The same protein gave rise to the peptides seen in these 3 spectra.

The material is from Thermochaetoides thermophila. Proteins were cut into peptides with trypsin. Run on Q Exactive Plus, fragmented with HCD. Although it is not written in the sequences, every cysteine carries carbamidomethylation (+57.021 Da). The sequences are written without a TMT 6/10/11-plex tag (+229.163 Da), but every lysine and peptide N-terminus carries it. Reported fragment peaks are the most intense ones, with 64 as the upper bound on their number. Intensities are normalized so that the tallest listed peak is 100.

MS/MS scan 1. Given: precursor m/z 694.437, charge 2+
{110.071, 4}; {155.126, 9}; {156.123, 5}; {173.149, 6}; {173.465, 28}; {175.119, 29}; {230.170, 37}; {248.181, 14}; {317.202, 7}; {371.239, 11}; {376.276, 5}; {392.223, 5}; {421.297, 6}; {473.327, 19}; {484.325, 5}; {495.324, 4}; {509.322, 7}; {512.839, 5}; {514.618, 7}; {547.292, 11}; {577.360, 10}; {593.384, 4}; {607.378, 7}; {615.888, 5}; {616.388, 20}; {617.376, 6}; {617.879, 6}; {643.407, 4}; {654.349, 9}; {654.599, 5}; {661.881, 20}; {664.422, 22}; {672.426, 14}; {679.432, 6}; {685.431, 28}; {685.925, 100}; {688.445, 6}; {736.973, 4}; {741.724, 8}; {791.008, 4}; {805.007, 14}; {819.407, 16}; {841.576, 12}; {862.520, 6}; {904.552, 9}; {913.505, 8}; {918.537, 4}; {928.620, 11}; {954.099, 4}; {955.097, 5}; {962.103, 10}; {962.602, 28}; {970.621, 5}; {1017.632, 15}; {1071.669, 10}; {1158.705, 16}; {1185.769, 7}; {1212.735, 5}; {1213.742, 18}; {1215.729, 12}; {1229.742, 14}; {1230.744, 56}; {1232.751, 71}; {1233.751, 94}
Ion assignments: 175.12 is y1+, 230.17 is whole tag, 317.20 is b1+, 371.24 is y3+, 421.30 is y5++, 484.33 is y4+, 509.32 is b5++, 547.29 is b3+, 607.38 is b7++, 685.43 is p-H2O++, 685.93 is p-NH3++, 841.58 is y5+, 904.55 is b4+, 970.62 is y6+, 1017.63 is b5+, 1071.67 is y7+, 1213.74 is b7+
First choice: STEKLPVR
Match probability: 0.99

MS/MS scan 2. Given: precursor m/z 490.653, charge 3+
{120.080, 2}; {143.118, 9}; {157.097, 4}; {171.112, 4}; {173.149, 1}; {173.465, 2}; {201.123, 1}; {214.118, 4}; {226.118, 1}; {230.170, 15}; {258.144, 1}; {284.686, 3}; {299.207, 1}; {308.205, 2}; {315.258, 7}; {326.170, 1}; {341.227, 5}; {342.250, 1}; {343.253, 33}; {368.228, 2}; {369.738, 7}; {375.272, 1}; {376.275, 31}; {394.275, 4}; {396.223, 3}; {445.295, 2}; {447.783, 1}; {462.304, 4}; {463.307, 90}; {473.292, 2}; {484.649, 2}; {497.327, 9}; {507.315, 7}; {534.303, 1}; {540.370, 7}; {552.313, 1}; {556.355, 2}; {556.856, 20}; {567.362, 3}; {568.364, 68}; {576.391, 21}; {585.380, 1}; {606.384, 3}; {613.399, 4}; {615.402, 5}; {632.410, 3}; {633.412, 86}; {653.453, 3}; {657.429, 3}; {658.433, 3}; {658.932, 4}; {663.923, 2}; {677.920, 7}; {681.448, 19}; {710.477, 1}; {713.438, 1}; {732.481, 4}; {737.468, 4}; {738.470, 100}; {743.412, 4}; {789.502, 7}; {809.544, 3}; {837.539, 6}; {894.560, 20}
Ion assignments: 143.12 is int(LG-CO), 157.10 is int(GV), 171.11 is int(LG), 201.12 is int(LS), 214.12 is int(GVG), 226.12 is int(PGA), 230.17 is whole tag, 258.14 is int(GLS), 308.21 is y4-H2O++, 315.26 is a1+, 343.25 is b1+, 376.28 is y1+, 396.22 is int(PGALG), 445.30 is y2-H2O+, 463.31 is y2+, 484.65 is p-H2O+++, 497.33 is b3+, 507.32 is y9-NH3++, 540.37 is a4+, 568.36 is b4+, 576.39 is y3+, 615.40 is y4-H2O+, 633.41 is y4+, 653.45 is a5+, 681.45 is b5+, 710.48 is a6+, 732.48 is y5+, 738.47 is b6+, 789.50 is y6+, 809.54 is a7+, 837.54 is b7+, 894.56 is b8+
First choice: IPGALGVGLSK
Match probability: 0.99

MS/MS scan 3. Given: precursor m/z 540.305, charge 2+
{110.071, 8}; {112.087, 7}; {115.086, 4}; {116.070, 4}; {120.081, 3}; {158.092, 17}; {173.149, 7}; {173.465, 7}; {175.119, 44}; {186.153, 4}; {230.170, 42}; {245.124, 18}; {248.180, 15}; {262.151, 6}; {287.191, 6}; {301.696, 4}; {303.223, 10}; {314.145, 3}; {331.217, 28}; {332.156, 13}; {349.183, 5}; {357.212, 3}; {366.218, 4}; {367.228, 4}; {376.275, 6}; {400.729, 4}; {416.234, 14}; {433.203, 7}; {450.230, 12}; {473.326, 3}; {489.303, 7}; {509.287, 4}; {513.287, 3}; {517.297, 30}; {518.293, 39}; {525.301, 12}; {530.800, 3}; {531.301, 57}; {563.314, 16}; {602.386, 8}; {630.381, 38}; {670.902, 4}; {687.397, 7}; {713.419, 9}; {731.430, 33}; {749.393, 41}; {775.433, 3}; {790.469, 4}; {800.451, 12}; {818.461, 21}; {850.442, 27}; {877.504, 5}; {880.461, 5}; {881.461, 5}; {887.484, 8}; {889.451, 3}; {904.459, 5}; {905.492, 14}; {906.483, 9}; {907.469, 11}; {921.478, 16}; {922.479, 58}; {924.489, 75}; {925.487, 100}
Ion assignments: 112.09 is immonium R-NH3, 158.09 is y1-NH3+, 175.12 is y1+, 230.17 is whole tag, 245.12 is y2-NH3+, 262.15 is y2+, 303.22 is a1+, 331.22 is b1+, 332.16 is y3-NH3+, 349.18 is y3+, 433.20 is y4-NH3+, 450.23 is y4+, 489.30 is a2+, 517.30 is b2+, 531.30 is p-H2O++, 563.31 is y5+, 602.39 is a3+, 630.38 is b3+, 713.42 is b4-H2O+, 731.43 is b4+, 749.39 is y6+, 790.47 is a5+, 800.45 is b5-H2O+, 818.46 is b5+, 877.50 is a6+, 887.48 is b6-H2O+, 905.49 is b6+
First choice: TWLTSSR
Match probability: 0.99

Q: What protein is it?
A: Serine-type peptidase-like protein (CTHT_0045610, G0S9E9, Chaetomium thermophilum).

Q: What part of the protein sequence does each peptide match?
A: TWLTSSR (102-108), IPGALGVGLSK (318-328), STEKLPVR (492-499).

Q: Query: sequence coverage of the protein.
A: Residue count: 26 covered of 551 total (5%).